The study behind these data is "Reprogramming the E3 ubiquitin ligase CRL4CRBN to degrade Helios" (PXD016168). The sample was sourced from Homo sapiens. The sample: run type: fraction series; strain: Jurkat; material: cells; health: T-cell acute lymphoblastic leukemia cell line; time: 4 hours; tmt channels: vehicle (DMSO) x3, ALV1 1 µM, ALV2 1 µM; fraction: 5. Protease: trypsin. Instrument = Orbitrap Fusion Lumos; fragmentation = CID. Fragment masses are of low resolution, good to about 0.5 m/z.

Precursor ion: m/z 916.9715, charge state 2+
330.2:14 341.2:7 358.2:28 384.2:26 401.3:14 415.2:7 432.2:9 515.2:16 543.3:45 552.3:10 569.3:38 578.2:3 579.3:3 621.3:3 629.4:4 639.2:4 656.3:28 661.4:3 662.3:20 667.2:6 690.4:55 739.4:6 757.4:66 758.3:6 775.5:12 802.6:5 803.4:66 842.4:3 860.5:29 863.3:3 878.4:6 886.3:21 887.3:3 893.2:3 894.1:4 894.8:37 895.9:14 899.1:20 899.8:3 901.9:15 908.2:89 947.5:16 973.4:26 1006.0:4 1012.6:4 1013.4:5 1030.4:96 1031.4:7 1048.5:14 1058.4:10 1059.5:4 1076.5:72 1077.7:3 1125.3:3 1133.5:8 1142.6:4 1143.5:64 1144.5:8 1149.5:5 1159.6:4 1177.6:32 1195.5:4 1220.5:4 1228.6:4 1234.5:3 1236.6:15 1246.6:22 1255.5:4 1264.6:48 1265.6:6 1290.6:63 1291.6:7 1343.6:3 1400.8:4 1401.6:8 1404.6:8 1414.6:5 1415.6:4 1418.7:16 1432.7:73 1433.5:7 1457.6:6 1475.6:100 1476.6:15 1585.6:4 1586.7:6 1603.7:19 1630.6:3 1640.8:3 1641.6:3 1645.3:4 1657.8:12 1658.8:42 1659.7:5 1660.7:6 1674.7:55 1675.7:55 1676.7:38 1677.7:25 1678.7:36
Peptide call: [TMT6plex]-QGQFLGSETSPAPER
Assignment confidence: 99%
Could also be: none in contention
PTMs: a TMT 6/10/11-plex tag on the N-terminus; Elemental formula: C76[13C]4H126N21[15N]O27; Calculated monoisotopic mass: 1831.9267 Da; Mass error: +0.9 ppm; Matched intensity: 73%; Backbone bonds with an ion: 12 of 14; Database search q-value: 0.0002; From protein: Inositol-trisphosphate 3-kinase B (ITPKB, P27987); Location: 346-360; Precursor neutral mass: 1831.928 Da; Stretches of unproven order: P11-A12, P13-E14
Peaks accounted for: 401.3 y3 | 569.3 y5 | 656.3 y6 | 757.4 y7 | 886.3 y8 | 973.4 y9 | 1030.4 y10 | 1143.5 y11 | 1290.6 y12 | 1418.7 y13 | 1475.6 y14 | 358.2 b1 | 415.2 b2 | 543.3 b3 | 690.4 b4 | 803.4 b5 | 860.5 b6 | 947.5 b7 | 1076.5 b8 | 1177.6 b9 | 1264.6 b10 | 1432.7 b12 | 1658.8 b14 | 384.2 y3-NH3 | 552.3 y5-NH3 | 639.2 y6-NH3 | 739.4 y7-H2O | 1013.4 y10-NH3 | 1401.6 y13-NH3 | 842.4 b6-H2O | 1058.4 b8-H2O | 1159.6 b9-H2O | 1246.6 b10-H2O | 1343.6 b11-H2O | 1414.6 b12-H2O | 1640.8 b14-H2O | 330.2 a1 | 515.2 a3 | 662.3 a4 | 775.5 a5 | 1149.5 a9 | 1236.6 a10 | 908.2 precursor-H2O 2+ | 758.3 y7 isotope | 887.3 y8 isotope | 1031.4 y10 isotope | 1077.7 b8 isotope | 1144.5 y11 isotope | 1265.6 b10 isotope | 1291.6 y12 isotope | 1476.6 y14 isotope | 1641.6 b14-H2O isotope | 1659.7 b14 isotope